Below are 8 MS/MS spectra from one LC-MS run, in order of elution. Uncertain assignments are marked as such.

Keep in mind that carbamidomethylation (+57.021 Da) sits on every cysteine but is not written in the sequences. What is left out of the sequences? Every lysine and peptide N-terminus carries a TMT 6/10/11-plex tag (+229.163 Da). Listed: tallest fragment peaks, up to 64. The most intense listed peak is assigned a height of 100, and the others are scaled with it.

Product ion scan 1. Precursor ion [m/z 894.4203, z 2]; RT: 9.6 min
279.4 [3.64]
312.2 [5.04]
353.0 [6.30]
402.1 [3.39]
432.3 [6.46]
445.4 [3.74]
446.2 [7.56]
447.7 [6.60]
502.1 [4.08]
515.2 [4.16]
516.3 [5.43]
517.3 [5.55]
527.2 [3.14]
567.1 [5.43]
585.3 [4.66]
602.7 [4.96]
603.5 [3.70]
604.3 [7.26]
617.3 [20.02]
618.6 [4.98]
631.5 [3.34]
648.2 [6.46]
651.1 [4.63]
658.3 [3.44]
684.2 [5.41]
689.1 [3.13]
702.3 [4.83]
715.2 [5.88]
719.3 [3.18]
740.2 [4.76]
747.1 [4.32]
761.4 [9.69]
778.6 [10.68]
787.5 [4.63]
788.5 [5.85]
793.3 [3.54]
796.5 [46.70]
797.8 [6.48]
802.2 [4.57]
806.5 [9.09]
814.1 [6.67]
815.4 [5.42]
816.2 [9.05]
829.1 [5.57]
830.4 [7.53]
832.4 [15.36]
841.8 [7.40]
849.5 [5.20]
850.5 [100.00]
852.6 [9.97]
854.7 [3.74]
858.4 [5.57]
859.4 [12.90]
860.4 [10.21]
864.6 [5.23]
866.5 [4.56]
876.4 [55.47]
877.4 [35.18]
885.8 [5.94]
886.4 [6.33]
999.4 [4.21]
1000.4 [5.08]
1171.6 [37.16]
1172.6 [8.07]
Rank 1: unidentified

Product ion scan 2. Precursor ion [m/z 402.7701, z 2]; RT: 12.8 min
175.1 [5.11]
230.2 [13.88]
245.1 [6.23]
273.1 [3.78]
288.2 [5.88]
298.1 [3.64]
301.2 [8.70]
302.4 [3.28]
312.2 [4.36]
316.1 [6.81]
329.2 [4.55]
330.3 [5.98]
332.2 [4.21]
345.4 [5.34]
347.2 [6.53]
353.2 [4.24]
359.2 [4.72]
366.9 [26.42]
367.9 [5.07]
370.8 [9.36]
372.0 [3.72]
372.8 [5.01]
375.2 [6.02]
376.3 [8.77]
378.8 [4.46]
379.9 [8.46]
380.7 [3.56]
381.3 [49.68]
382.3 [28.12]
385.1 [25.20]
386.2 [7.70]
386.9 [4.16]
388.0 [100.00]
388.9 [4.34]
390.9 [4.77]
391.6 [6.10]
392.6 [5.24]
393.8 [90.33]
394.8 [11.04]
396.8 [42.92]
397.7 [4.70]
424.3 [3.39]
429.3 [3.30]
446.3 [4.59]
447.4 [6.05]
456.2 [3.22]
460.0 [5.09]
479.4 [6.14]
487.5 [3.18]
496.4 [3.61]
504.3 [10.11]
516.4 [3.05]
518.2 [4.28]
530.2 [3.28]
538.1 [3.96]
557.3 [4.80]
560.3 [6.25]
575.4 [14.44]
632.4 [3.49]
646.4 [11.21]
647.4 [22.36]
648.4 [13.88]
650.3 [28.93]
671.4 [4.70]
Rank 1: not identified

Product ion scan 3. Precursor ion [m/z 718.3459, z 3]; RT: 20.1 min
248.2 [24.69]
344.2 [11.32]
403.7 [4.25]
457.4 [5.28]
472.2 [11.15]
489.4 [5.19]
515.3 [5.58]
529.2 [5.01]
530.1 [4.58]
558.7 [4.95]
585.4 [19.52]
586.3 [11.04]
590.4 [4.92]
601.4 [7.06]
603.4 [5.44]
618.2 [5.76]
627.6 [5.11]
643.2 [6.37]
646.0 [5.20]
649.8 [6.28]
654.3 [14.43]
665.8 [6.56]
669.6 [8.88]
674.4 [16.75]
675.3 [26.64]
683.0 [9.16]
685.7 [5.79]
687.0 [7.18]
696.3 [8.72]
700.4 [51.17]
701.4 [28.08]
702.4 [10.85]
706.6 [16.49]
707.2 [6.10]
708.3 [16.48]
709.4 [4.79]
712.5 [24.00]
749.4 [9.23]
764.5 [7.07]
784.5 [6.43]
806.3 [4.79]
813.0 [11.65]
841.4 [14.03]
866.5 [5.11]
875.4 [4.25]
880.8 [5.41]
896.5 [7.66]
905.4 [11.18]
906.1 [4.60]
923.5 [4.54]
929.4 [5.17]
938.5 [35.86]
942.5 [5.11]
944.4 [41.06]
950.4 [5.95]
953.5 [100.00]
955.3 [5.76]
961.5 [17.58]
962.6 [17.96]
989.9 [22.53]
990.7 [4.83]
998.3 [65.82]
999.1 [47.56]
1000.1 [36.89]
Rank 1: not identified

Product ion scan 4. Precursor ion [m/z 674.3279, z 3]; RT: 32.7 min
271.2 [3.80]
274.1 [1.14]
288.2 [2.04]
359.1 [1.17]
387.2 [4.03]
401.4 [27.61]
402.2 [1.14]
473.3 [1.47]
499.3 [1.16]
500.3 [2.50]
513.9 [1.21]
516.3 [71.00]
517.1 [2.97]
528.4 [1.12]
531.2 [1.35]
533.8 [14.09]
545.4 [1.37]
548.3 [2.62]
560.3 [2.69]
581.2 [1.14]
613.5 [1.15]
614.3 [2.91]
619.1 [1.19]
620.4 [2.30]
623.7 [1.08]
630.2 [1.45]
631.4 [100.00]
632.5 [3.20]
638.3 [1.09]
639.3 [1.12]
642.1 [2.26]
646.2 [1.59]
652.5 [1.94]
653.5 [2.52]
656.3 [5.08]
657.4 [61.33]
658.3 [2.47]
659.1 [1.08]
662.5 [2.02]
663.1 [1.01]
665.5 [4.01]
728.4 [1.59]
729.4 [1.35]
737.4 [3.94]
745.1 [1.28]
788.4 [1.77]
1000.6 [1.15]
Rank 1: AETPTAAEDDNEGDK
Certainty: 0.55
Fragment ions:
548.3 → y_3

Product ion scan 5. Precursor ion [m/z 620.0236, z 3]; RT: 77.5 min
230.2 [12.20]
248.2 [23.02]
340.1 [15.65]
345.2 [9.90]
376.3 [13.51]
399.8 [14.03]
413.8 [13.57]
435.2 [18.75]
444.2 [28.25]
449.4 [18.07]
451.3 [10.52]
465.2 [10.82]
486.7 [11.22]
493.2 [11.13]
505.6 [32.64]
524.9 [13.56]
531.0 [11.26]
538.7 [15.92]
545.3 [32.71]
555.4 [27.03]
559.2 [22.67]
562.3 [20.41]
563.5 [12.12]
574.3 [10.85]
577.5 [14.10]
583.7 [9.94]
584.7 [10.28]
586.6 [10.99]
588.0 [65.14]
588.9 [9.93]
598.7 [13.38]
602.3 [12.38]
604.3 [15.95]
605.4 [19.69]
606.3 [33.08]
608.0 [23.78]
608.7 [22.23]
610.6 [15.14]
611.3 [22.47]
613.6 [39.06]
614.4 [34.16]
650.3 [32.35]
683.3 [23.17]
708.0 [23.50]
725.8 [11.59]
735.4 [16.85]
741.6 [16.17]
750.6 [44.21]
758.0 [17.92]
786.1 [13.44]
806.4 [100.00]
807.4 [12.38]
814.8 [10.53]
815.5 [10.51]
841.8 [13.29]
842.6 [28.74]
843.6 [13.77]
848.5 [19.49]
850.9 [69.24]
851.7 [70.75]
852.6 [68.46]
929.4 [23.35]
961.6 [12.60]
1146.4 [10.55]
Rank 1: unassigned

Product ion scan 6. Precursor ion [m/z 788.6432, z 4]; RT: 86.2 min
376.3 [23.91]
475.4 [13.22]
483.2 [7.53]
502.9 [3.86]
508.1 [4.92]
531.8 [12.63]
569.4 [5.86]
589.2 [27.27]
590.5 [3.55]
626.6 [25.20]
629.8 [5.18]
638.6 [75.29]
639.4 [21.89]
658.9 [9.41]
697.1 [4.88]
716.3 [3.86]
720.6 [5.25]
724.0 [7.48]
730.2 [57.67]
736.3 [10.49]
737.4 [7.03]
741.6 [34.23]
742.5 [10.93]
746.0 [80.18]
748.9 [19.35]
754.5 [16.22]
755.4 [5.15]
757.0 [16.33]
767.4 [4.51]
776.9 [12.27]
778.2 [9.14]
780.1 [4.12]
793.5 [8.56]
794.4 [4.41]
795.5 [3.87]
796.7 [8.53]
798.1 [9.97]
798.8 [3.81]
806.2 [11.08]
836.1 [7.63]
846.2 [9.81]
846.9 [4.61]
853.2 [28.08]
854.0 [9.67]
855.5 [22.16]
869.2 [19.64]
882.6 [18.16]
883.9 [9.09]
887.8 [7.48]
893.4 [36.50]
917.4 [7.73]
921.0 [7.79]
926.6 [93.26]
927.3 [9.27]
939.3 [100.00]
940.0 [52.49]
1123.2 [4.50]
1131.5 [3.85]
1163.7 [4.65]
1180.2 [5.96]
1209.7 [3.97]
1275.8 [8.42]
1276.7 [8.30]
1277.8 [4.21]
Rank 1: unknown

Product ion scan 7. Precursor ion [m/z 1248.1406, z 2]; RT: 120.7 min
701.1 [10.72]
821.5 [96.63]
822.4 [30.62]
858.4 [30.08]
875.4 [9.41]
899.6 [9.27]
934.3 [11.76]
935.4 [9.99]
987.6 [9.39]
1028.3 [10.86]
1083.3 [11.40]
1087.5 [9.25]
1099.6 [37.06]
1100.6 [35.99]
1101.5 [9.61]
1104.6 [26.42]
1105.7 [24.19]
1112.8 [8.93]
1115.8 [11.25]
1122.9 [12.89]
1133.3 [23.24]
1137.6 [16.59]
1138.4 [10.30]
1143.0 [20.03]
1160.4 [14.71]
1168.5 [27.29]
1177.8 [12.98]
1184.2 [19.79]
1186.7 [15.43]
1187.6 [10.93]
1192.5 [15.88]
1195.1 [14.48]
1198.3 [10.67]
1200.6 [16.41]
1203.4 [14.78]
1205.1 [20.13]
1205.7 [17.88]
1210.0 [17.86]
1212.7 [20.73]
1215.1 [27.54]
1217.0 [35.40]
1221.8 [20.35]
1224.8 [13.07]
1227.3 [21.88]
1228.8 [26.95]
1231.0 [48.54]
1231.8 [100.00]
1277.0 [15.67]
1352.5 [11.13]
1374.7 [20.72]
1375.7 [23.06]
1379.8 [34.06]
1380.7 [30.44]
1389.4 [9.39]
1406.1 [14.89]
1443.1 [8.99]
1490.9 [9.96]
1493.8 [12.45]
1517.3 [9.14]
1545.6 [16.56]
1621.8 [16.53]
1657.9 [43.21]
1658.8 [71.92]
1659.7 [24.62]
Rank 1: unidentified

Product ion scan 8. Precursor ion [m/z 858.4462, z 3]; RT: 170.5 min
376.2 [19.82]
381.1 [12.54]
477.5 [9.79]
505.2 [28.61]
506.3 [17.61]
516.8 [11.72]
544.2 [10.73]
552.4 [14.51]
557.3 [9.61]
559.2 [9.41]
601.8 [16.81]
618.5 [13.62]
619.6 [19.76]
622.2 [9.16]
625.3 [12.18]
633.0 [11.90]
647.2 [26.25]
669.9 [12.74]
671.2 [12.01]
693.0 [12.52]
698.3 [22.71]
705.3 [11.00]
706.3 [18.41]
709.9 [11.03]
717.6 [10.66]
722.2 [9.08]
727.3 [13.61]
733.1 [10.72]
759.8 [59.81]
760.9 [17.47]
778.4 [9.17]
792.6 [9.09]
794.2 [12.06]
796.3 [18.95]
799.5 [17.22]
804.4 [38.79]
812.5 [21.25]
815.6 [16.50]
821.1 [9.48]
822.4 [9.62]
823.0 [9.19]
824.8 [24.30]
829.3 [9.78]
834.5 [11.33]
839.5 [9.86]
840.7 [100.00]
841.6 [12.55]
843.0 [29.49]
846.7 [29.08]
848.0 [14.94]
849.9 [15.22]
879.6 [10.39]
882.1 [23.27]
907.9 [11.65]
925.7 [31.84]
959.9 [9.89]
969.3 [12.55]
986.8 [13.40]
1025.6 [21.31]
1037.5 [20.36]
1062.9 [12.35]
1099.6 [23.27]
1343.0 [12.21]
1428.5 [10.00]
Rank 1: no peptide assigned

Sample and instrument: The sample was obtained from Homo sapiens. Conditions of this sample: fraction: 2. Proteins were cut into peptides with trypsin. Instrument: Orbitrap Fusion Lumos (fragmentation by CID). Fragment tolerance: 0.5 m/z.